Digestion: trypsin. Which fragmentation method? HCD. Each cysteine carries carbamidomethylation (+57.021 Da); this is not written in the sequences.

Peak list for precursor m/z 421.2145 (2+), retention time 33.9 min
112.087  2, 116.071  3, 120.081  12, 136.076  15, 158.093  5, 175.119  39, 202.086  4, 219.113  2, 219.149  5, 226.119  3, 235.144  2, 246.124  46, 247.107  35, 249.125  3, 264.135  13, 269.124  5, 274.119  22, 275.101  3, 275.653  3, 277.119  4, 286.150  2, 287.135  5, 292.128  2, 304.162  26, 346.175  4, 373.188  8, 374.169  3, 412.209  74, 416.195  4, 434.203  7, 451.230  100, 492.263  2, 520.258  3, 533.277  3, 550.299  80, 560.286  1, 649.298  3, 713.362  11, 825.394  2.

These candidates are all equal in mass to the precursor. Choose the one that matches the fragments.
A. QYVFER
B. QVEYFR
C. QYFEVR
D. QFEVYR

Answer: A
Matching the b and y ions to the spectrum gives 7 for A, 2 for B, 5 for C and 2 for D.

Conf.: 99%
Ion assignments: {"y1 +R": 175.119, "y2 +E": 304.162, "y3 +F": 451.230, "y4 +V": 550.299, "y4(2+)": 275.653, "y5 +Y": 713.362, "b2 +QY": 292.128, "y1-NH3": 158.093, "y2-H2O": 286.150, "y2-NH3": 287.135, "y3-NH3": 434.203, "y4-NH3": 533.277, "b2-H2O": 274.119, "b2-NH3": 275.101, "b3-H2O": 373.188, "b3-NH3": 374.169, "b4-H2O": 520.258, "b5-H2O": 649.298, "a2": 264.135, "precursor-H2O(2+)": 412.209, "internal FE-CO": 249.125, "internal FE": 277.119, "R-NH3 immonium": 112.087, "F immonium": 120.081, "Y immonium": 136.076}